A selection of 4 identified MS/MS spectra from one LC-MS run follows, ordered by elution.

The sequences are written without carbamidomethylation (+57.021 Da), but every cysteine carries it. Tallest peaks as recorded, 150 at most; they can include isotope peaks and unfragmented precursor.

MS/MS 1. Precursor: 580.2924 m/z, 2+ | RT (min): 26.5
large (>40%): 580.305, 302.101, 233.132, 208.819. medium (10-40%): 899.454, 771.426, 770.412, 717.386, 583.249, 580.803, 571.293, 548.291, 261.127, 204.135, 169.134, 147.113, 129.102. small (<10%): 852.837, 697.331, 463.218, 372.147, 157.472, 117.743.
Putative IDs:
1. M(+15.99)IETNHTIGK | probable, 90%
Intensity explained: 44%; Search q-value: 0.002; Protein match: Zinc-type alcohol dehydrogenase-like protein (BSQ49_04510, A0A3S6QNI8)
Explained peaks:
| m/z | ion |
|---|---|
| 233.132 | a2 |
| 899.454 | y8 |
| 204.135 | y2 |
| 129.102 | y1-H2O |
| 261.127 | b2 |
| 548.291 | precursor-CH4SO^2 |
| 147.113 | y1 |
| 770.412 | y7 |
| 571.293 | precursor-H2O^2 |

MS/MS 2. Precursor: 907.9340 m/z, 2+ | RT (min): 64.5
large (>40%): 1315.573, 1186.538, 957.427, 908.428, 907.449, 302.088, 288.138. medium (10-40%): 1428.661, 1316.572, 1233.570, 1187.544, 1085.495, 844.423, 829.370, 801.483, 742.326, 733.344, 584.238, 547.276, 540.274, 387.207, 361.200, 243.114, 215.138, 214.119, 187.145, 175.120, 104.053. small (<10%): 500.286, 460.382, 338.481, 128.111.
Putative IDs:
1. GVMVLETQQSSDTTYR | secure, 99%
Intensity explained: 58%; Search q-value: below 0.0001; Protein match: Mannose-6-phosphate isomerase (BSQ49_07100, A0A3Q8CXP9)
Explained peaks:
| m/z | ion |
|---|---|
| 288.138 | b3 |
| 1186.538 | y10 |
| 1315.573 | y11 |
| 957.427 | y8 |
| 1428.661 | y12 |
| 387.207 | b4 |
| 829.370 | y7 |
| 104.053 | imm. M |
| 175.120 | y1 |
| 1085.495 | y9 |
| 540.274 | y4 |
| 1187.544 | y10 isotope |
| 1316.572 | y11 isotope |
| 742.326 | y6 |
| 500.286 | b5 |

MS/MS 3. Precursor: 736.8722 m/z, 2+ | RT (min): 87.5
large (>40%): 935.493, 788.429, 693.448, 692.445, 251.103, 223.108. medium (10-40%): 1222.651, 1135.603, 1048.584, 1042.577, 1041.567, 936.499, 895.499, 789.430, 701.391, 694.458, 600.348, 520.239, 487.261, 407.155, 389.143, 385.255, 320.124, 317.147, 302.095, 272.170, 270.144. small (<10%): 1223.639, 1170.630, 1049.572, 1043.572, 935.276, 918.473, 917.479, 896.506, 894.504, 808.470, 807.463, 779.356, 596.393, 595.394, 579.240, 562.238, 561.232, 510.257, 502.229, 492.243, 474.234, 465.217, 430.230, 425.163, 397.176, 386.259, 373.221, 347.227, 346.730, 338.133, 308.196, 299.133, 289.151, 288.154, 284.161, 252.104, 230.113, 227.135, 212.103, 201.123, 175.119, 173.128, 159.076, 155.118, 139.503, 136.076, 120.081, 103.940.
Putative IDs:
1. SYSSIFSTLNTPR | secure, 99%
Intensity explained: 54%; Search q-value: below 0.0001; Protein match: ribonucleoside-diphosphate reductase (BSQ49_02840, A0A3Q8CSE3)
Explained peaks:
| m/z | ion |
|---|---|
| 935.493 | y8 |
| 223.108 | a2 |
| 788.429 | y7 |
| 251.103 | b2 |
| 936.499 | y8 isotope |
| 407.155 | b4-H2O |
| 1222.651 | y11 |
| 487.261 | y4 |
| 701.391 | y6 |
| 272.170 | y2 |
| 1048.584 | y9 |
| 1135.603 | y10 |
| 520.239 | b5-H2O |
| 600.348 | y5 |
| 789.430 | y7 isotope |
| 270.144 | int. SSI-H2O |
| 320.124 | b3-H2O |
| 338.133 | b3 |
| 173.128 | int. SI-CO |
| 175.119 | y1 |
| 120.081 | imm. F |
| 373.221 | y3 |
| 201.123 | int. SI |
| 425.163 | b4 |
| 136.076 | imm. Y |
| 430.230 | int. TLNT |
| 917.479 | y8-H2O |
| 252.104 | b2 isotope |
| 288.154 | int. SSI |

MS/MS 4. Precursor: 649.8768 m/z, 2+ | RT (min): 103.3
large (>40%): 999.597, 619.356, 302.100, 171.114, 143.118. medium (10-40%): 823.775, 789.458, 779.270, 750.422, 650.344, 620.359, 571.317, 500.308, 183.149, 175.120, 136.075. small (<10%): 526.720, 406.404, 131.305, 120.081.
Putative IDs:
1. AVEPLGLPFISR | probable, 90%
Intensity explained: 55%; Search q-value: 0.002; Protein match: HAD family hydrolase (BSQ49_07875, A0A3Q8CYV7)
Explained peaks:
| m/z | ion |
|---|---|
| 619.356 | y5 |
| 999.597 | y9 |
| 171.114 | b2 |
| 143.118 | a2 |
| 789.458 | y7 |
| 500.308 | y9^2 |
| 175.120 | y1 |
| 620.359 | y5 isotope |
| 120.081 | imm. F |

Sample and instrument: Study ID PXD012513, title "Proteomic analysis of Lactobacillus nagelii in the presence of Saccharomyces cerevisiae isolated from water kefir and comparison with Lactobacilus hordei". Experimental condition: organism: Liquorilactobacillus hordei; strain: TMW 1.1822; material: whole culture cells; treatment: none (single culture); time: 10 hour; medium: water kefir medium. Digestion of the proteins employed trypsin. Fragmentation was carried out by HCD, with Q Exactive HF as the instrument.